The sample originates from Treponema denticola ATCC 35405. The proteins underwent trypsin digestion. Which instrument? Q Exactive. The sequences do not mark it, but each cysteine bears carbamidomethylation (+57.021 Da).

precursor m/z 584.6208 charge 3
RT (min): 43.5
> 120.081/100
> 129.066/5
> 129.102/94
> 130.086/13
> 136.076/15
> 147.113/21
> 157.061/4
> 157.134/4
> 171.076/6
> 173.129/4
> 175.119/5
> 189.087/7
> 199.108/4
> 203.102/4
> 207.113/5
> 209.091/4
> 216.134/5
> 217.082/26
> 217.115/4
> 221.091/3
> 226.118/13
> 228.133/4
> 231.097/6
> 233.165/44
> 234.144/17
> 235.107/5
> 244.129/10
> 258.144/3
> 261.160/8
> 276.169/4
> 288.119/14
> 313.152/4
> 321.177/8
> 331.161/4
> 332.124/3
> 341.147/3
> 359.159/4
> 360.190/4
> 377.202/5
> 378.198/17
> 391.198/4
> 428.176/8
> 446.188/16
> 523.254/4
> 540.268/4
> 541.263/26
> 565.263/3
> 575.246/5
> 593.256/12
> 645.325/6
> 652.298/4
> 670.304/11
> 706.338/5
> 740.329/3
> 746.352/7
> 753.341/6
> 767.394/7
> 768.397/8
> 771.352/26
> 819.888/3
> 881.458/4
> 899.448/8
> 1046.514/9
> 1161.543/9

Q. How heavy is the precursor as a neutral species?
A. From (m/z − 1.00728) × 3 we get 1750.841 Da.

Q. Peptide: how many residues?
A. Residue count: 15.

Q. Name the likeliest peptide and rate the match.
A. LFSDKDFKTEYGSSK [confident, 99%]

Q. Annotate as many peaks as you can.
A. 147.113 y1; 234.144 y2; 321.177 y3; 378.198 y4; 541.263 y5; 670.304 y6; 771.352 y7; 899.448 y8; 1046.514 y9; 1161.543 y10; 645.325 y11²⁺; 746.352 y13²⁺; 819.888 y14²⁺; 261.160 b2; 706.338 b6; 129.102 y1-H2O; 130.086 y1-NH3; 216.134 y2-H2O; 360.190 y4-H2O; 523.254 y5-H2O; 652.298 y6-H2O; 753.341 y7-H2O; 233.165 a2; 203.102 int. TE-CO; 207.113 int. FS-CO; 221.091 int. YG; 231.097 int. TE; 235.107 int. FS; 244.129 int. DK; 276.169 int. FK; 313.152 int. SDK-H2O; 331.161 int. SDK; 359.159 int. DKD; 391.198 int. KDF; 446.188 int. SDKD; 120.081 imm F; 136.076 imm Y